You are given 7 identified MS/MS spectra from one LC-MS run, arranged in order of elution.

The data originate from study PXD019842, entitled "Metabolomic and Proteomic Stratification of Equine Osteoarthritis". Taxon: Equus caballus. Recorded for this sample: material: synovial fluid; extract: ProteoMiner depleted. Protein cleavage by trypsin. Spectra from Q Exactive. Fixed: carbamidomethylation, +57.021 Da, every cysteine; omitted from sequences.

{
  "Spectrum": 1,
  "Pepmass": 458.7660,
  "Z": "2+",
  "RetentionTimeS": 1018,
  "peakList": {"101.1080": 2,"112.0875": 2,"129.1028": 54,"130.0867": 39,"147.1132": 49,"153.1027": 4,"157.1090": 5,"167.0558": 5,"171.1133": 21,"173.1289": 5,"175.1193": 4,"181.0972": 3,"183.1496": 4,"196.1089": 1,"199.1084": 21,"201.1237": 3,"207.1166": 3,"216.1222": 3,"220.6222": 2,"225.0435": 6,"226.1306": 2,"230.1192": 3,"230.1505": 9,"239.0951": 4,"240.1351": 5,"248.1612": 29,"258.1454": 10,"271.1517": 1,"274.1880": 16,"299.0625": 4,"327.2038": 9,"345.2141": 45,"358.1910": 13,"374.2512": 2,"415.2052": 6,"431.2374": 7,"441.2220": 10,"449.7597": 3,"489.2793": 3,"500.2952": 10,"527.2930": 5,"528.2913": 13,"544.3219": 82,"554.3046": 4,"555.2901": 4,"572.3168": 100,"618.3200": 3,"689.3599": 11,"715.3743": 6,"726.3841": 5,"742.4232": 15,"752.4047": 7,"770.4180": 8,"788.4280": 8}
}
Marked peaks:
147.1132 y1
248.1612 y2
345.2141 y3
271.1517 b2
230.1192 b4^2+
572.3168 b5
770.4180 b7
129.1028 y1-H2O
130.0867 y1-NH3
230.1505 y2-H2O
327.2038 y3-H2O
441.2220 b4-H2O
554.3046 b5-H2O
555.2901 b5-NH3
752.4047 b7-H2O
544.3219 a5
742.4232 a7
449.7597 prec-H2O^2+
171.1133 int PT-CO
181.0972 int PT-H2O
199.1084 int PT
101.1080 Imm-K
112.0875 Imm-R-NH3
Candidate peptides:
* RNSTIPTK [0.90]
Formula: C38H69N13O13 | Theoretical neutral mass: 915.5138 Da | Precursor neutral mass: 915.517 Da

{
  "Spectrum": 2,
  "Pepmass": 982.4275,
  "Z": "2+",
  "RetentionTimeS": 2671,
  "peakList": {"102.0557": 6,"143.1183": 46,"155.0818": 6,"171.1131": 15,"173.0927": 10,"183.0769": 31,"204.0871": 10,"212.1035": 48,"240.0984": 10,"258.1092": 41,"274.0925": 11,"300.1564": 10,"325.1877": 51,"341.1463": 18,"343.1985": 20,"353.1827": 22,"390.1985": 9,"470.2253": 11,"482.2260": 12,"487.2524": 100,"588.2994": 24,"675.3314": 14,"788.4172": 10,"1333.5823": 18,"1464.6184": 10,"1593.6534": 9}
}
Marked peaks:
390.1985 y3
487.2524 y4
588.2994 y5
675.3314 y6
788.4172 y7
1333.5823 y12
1464.6184 y13
1593.6534 y14
258.1092 b3
470.2253 y4-NH3
183.0769 b2-H2O
240.0984 b3-H2O
353.1827 b4-H2O
482.2260 b5-H2O
102.0557 a1
173.0927 a2
143.1183 int GI-CO
171.1131 int GI
212.1035 int PN
300.1564 int GIE
341.1463 int PNE
Candidate peptides:
* EAGIEMGDEEDLSTPNEK [0.99]
Formula: C79H126N20O36S | Theoretical neutral mass: 1962.8364 Da | Precursor neutral mass: 1962.840 Da

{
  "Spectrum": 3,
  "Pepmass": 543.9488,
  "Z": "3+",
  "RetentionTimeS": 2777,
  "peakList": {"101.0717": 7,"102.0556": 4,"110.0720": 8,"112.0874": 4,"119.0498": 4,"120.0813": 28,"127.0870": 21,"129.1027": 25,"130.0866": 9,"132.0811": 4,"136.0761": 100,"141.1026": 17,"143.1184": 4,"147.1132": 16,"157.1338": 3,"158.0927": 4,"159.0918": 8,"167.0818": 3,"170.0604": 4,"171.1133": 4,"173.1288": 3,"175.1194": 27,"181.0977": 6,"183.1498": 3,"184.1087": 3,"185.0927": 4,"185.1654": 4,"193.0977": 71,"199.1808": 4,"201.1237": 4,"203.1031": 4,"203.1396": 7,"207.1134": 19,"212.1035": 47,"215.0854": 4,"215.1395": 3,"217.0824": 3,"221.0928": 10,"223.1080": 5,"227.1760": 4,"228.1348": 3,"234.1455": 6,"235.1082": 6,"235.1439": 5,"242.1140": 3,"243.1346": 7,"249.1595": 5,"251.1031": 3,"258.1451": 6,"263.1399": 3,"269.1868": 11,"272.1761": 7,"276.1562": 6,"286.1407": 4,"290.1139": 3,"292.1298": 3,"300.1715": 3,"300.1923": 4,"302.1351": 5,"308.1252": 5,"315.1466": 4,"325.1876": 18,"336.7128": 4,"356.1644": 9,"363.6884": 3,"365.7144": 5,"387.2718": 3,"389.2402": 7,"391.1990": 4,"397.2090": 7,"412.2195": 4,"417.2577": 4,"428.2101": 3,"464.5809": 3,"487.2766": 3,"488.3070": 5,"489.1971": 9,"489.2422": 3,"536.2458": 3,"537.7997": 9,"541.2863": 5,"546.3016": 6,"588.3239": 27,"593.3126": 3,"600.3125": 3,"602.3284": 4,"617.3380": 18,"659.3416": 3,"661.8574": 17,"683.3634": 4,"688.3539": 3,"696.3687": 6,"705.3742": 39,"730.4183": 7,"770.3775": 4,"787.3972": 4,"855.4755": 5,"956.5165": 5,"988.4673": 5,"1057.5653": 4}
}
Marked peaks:
175.1194 y1
387.2718 y3
336.7128 y5^2+
487.2766 y8^2+
537.7997 y9^2+
588.3239 y10^2+
661.8574 y11^2+
705.3742 y12^2+
221.0928 b2
308.1252 b3
158.0927 y1-NH3
855.4755 y7-NH3
956.5165 y8-NH3
1057.5653 y9-NH3
696.3687 y12-H2O^2+
290.1139 b3-H2O
193.0977 a2
185.0927 int TT-H2O
203.1031 int TT
207.1134 int SF-CO
215.1395 int EI-CO
223.1080 int YS-CO
235.1082 int SF
243.1346 int EI
251.1031 int YS
302.1351 int TAE
102.0556 Imm-E
112.0874 Imm-R-NH3
120.0813 Imm-F
136.0761 Imm-Y
Candidate peptides:
* GYSFTTTAEREIVR [0.99]
Formula: C71H112N20O24 | Theoretical neutral mass: 1628.8158 Da | Precursor neutral mass: 1628.825 Da

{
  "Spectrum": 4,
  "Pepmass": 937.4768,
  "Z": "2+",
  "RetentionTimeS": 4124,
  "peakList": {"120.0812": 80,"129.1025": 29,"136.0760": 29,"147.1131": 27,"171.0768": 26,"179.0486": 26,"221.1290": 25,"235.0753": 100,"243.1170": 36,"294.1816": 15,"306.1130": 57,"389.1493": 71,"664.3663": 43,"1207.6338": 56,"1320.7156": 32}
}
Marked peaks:
147.1131 y1
294.1816 y2
664.3663 y5
1207.6338 y11
1320.7156 y12
235.0753 b2
306.1130 b3
129.1025 y1-H2O
171.0768 b2-CH4SO
389.1493 b4-H2O
120.0812 Imm-F
Candidate peptides:
* M(+15.99)SATFIGNSTAIQELFK [0.85]
* none of these [0.15]
Formula: C83H132N20O27S | Theoretical neutral mass: 1872.9292 Da | Precursor neutral mass: 1872.939 Da

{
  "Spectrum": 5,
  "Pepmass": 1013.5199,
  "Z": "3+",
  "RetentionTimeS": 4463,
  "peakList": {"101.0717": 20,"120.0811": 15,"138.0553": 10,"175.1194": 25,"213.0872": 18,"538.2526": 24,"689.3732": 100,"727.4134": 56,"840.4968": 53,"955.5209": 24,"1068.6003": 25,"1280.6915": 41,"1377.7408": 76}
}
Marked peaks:
175.1194 y1
727.4134 y6
840.4968 y7
955.5209 y8
1068.6003 y9
1280.6915 y11
1377.7408 y12
689.3732 y12^2+
213.0872 int PD
538.2526 int PPDLD
101.0717 Imm-Q
120.0811 Imm-F
Candidate peptides:
* LGGTALAQCFSQIGEQPPDLDLPENLVR [0.90]
Formula: C132H212N36O44S | Theoretical neutral mass: 3037.5179 Da | Species: Equus caballus | Precursor neutral mass: 3037.538 Da

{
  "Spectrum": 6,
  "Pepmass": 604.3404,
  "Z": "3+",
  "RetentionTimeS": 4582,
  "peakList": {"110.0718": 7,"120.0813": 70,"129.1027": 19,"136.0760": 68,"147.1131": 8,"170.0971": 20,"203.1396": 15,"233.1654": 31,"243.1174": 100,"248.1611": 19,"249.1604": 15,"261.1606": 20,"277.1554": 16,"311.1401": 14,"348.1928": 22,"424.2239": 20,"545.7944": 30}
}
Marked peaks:
147.1131 y1
248.1611 y2
545.7944 y10^2+
261.1606 b2
424.2239 b3
129.1027 y1-H2O
233.1654 a2
249.1604 int YL-CO
277.1554 int YL
311.1401 int FY
348.1928 int YLA
120.0813 Imm-F
136.0760 Imm-Y
Candidate peptides:
* LFYLALPPSVYEAVTK [0.90]
Formula: C89H135N17O23 | Theoretical neutral mass: 1809.9917 Da | Species: Equus caballus | Precursor neutral mass: 1809.999 Da

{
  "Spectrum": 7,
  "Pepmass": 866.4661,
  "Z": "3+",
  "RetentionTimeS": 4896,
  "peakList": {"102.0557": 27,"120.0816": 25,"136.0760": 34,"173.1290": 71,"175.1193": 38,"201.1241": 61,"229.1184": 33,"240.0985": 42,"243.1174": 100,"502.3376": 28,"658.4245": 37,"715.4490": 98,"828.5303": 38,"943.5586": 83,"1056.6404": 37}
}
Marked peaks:
175.1193 y1
502.3376 y4
658.4245 y6
715.4490 y7
828.5303 y8
943.5586 y9
1056.6404 y10
201.1241 b2
173.1290 a2
229.1184 int VE
102.0557 Imm-E
Candidate peptides:
* TVGSPDVTVEEAVEQIDIGGVTLLR [0.90]
Formula: C112H189N29O41 | Theoretical neutral mass: 2596.3596 Da | Species: Equus caballus | Precursor neutral mass: 2596.376 Da